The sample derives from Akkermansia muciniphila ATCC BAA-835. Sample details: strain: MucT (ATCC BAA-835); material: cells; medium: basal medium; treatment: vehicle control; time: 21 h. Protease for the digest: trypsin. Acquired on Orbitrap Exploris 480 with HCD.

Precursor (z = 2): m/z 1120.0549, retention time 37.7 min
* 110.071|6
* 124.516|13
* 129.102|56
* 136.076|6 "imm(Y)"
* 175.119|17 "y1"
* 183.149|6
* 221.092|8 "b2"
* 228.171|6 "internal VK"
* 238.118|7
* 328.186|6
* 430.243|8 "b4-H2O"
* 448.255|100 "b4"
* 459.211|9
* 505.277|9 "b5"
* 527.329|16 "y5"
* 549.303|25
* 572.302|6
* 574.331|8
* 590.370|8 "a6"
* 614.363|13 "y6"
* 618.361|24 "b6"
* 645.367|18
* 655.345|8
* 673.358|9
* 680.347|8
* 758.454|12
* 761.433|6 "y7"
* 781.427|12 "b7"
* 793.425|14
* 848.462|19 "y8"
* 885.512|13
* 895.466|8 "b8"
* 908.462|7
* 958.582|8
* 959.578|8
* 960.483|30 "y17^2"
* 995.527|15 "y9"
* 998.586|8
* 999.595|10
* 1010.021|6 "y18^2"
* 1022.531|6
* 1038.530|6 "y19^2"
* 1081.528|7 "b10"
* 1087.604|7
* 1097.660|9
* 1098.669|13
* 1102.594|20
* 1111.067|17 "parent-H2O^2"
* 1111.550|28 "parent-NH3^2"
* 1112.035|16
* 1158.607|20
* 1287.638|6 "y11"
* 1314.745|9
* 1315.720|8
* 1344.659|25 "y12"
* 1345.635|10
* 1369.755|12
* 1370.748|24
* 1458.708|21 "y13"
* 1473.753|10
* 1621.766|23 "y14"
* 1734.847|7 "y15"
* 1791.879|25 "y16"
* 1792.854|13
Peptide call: YGVKGLYNGEYFSFSPAALR
Match probability: 90%
Elemental formula: C106H151N25O29; Precursor error: -7.0 ppm; Cleavages seen: 16 of 19; From protein: Phospholipid/glycerol acyltransferase (Amuc_0593, B2UPF3); Residues: 402-421; Residues the ladder does not order: P16-L19